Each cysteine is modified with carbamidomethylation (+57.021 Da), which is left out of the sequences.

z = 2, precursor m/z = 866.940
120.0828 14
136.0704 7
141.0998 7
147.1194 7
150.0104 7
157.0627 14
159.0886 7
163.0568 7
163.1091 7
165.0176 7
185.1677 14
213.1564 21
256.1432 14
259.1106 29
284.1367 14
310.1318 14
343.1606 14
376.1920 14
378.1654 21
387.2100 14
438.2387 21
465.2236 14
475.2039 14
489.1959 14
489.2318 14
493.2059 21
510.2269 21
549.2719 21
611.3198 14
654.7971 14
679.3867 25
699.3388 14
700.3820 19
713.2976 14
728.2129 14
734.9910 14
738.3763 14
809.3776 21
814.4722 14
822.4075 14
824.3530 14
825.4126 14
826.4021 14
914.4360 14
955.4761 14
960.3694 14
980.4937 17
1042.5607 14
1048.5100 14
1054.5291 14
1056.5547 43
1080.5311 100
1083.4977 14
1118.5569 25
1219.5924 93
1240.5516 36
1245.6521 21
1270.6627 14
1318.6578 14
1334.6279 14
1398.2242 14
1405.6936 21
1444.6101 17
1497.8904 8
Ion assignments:
185.1677  a2
213.1564  b2
378.1654  internal-YDV
438.2387  y3
549.2719  y4-NH3
679.3867  y5
822.4075  b7-H2O
1054.5291  b9
1056.5547  y8
1219.5924  y9
1318.6578  y10
1405.6936  y11
Best hit: IVDSVYYDVLQQYK
Confidence in the match: 98%
Modified residues: none
Bond coverage: 7 of 13
Precursor neutral mass: 1731.865 Da
Residues the ladder does not order: I1-V2, Y7-V9, L10-Q11, Q12-K14

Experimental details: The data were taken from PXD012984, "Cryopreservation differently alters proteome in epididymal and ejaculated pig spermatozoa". Species sampled: Sus scrofa domesticus. Sample conditions: material: spermatozoa. The proteins underwent trypsin digestion. Instrument used: TripleTOF 5600.